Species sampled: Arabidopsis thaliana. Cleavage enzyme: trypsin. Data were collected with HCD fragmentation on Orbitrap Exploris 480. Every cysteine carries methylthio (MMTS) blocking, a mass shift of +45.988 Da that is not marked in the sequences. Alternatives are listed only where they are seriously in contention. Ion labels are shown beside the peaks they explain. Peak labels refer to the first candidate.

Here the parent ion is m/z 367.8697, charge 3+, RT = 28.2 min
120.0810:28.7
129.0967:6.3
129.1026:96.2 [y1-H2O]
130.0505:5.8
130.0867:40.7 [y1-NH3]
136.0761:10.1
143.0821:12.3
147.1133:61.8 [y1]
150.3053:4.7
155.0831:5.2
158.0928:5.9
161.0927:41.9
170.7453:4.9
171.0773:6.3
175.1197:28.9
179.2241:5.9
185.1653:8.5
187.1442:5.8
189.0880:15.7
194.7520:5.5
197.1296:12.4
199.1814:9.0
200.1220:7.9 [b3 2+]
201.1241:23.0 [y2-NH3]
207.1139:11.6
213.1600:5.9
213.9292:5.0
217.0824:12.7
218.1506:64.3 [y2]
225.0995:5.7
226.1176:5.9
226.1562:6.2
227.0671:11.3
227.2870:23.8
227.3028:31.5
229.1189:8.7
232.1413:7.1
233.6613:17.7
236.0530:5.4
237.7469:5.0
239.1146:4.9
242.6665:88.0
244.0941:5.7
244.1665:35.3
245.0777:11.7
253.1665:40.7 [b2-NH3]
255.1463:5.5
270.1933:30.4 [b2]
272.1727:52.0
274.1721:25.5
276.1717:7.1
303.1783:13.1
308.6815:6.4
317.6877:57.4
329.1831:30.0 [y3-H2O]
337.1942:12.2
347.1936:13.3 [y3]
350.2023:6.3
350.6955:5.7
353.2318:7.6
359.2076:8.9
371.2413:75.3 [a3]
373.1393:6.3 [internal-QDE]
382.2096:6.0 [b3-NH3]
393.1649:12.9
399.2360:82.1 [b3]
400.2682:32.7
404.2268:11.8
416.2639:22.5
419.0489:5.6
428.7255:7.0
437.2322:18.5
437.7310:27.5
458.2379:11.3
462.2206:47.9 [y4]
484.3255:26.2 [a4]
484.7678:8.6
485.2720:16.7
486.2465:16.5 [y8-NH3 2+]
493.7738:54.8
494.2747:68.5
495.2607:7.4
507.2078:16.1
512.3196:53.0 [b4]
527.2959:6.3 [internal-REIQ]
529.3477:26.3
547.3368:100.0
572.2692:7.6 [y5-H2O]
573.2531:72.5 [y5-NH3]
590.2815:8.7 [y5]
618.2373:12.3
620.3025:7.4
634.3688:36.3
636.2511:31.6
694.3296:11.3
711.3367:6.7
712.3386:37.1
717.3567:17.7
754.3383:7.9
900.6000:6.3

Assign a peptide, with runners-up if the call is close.
LREIQDEAK
Certainty: 99%
Also possible: nothing close

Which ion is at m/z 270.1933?
It is b2 at m/z 270.1933: the first 2 residues (LR), charge 1+.

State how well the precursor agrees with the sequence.
The deviation from the calculated m/z of 367.8681 is +4.2 ppm.

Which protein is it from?
Kinesin-like protein KIN-14B (KIN14B, Q9FKP4), residues 876 to 884 (shared; other genes: 5).

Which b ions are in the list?
b2, b3 and b4.